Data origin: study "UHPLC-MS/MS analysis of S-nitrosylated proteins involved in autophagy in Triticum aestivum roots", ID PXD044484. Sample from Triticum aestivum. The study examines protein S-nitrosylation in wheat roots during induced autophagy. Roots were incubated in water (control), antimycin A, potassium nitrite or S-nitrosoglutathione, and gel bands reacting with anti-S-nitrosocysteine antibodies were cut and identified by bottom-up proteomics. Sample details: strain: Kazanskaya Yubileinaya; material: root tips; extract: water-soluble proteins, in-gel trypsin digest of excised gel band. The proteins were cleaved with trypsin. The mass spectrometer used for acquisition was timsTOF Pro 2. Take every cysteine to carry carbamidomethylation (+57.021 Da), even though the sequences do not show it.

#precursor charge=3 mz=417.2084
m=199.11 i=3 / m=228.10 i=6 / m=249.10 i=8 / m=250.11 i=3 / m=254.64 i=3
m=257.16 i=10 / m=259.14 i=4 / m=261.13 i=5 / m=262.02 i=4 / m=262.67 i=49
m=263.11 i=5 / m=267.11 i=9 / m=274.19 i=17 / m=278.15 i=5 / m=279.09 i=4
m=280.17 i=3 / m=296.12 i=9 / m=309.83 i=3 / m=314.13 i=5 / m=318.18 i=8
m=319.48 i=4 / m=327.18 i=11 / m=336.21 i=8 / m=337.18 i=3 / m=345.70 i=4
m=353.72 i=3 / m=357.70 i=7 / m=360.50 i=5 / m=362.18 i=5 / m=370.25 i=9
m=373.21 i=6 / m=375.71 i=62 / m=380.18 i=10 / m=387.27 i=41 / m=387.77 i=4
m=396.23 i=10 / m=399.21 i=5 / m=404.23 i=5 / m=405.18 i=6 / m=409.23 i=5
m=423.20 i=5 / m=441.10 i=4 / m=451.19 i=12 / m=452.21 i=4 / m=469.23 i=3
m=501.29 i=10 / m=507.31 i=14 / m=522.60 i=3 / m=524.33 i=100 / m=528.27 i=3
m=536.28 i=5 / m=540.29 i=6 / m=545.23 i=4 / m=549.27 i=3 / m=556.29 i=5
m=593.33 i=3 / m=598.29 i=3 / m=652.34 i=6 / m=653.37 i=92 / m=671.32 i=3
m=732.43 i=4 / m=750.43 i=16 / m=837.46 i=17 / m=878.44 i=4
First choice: QDKPEPPPEGR
Certainty: 85%
Mass error: -5.2 ppm
Explained intensity: 3%
Backbone bonds with an ion: 3 of 10
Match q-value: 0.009
Matched peaks: y5++ at 278.15; b4-NH3 at 452.21; b5 at 598.29; y6 at 652.34; y8 at 878.44